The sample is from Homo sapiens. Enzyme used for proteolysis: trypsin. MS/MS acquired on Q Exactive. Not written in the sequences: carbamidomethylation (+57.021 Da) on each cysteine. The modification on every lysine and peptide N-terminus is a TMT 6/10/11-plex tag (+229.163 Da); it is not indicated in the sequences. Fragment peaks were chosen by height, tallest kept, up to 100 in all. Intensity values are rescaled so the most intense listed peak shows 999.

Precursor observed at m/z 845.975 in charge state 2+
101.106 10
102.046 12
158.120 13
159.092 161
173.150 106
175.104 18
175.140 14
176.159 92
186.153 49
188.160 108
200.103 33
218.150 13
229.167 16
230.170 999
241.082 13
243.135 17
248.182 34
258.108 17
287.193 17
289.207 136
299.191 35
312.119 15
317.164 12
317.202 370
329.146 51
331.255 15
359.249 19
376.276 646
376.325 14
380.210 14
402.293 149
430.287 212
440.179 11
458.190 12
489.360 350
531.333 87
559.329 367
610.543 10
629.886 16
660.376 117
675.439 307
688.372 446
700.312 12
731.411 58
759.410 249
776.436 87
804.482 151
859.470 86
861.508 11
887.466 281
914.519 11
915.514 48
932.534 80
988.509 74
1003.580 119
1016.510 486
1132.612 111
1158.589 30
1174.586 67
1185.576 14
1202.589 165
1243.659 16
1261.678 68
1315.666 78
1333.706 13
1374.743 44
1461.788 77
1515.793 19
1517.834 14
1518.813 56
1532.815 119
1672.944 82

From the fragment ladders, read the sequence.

The precursor is at m/z 845.975, its charge is 2+, and its neutral mass is 1689.935 Da.

From the C-terminus, the y series, with water plus one proton (19.018) as its origin:
y1 376.276: +357.258 = K(+229.16)
y2 489.360: +113.084 = L/I
y3 675.439: +186.079 = W
y4 804.482: +129.043 = E
y5 932.534: +128.052 = Q
y6 1003.580: +71.046 = A
y7 1132.612: +129.032 = E
y9 1374.743: +242.131 = possibly E + L/I (order not shown)
Mass difference, last y ion to MH+: 316.20 = S with the terminal +229.16

From the N-terminus, the b series, with one proton (1.007) as its origin:
b1 317.202: +316.195 = S with the terminal +229.16
b2 430.287: +113.085 = L/I
b3 559.329: +129.042 = E
b4 688.372: +129.043 = E
b5 759.410: +71.038 = A
b6 887.466: +128.056 = Q
b7 1016.510: +129.044 = E
b8 1202.589: +186.079 = W
b9 1315.666: +113.077 = L/I
Between the last b ion and the whole peptide (MH+ - H2O): 357.27 = K(+229.16)

With a calculated mass of 1689.934 Da, SLEEAQEWLK is the matched peptide. Note that the steps do not separate L from I.

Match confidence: 99%
Annotated peaks: [(376.276, "y1"), (489.360, "y2"), (675.439, "y3"), (804.482, "y4"), (932.534, "y5"), (1003.580, "y6"), (1132.612, "y7"), (1374.743, "y9"), (317.202, "b1"), (430.287, "b2"), (559.329, "b3"), (688.372, "b4"), (759.410, "b5"), (887.466, "b6"), (1016.510, "b7"), (1202.589, "b8"), (1315.666, "b9"), (359.249, "y1-NH3"), (915.514, "y5-NH3"), (1243.659, "y8-H2O"), (289.207, "a1"), (402.293, "a2"), (531.333, "a3"), (660.376, "a4"), (731.411, "a5"), (859.470, "a6"), (988.509, "a7"), (200.103, "internal-AQ"), (243.135, "internal-LE"), (258.108, "internal-QE"), (329.146, "internal-EAQ"), (458.190, "internal-EEAQ"), (159.092, "imm. W"), (230.170, "intact tag")]